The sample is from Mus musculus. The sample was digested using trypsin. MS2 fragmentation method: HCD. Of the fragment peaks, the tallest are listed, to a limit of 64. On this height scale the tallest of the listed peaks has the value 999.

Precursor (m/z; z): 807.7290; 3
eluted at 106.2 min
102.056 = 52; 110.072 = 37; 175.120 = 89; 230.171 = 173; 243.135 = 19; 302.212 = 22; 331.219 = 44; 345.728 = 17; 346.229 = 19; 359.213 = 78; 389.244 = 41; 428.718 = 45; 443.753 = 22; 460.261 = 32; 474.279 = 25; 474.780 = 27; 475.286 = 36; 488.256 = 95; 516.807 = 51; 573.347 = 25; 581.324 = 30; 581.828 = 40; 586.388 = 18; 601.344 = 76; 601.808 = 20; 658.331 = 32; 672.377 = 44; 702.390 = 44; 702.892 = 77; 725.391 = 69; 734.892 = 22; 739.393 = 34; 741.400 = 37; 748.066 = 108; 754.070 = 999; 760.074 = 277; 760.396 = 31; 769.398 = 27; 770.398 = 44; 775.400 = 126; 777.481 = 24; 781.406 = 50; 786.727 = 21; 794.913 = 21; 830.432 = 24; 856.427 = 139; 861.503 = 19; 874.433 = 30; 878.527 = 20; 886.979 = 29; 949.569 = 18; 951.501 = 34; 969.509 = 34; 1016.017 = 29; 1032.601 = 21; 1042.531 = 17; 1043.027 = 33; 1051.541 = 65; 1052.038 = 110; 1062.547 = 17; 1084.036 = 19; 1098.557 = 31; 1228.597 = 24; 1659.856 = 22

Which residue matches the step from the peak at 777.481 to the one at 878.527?
For a gap of 101.046, the match is threonine (T), with residue mass 101.048.

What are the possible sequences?
- [+229.1629]-EELAS[+79.9663]DLEEM[+15.9949]ATSSAK[+229.1629]R [very strong, 99%]

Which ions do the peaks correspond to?
y1: 175.12
y3²⁺: 302.21
y4²⁺: 345.73
y5: 777.48
y5²⁺: 389.24
y6: 878.53
y7: 949.57
y7²⁺: 475.29
b1: 359.21
b2: 488.26
b3: 601.34
b4: 672.38
y3-NH3: 586.39
y6-NH3: 861.50
y8-CH4SO: 1032.60
y11-H2O²⁺: 725.39
b5-H3PO4: 741.40
b6-H3PO4: 856.43
b7-H3PO4: 969.51
b8-H3PO4: 1098.56
a1: 331.22
a2: 460.26
a3: 573.35
Imm-E: 102.06
intact tag: 230.17

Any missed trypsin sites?
Number missed: 1, directly after K16.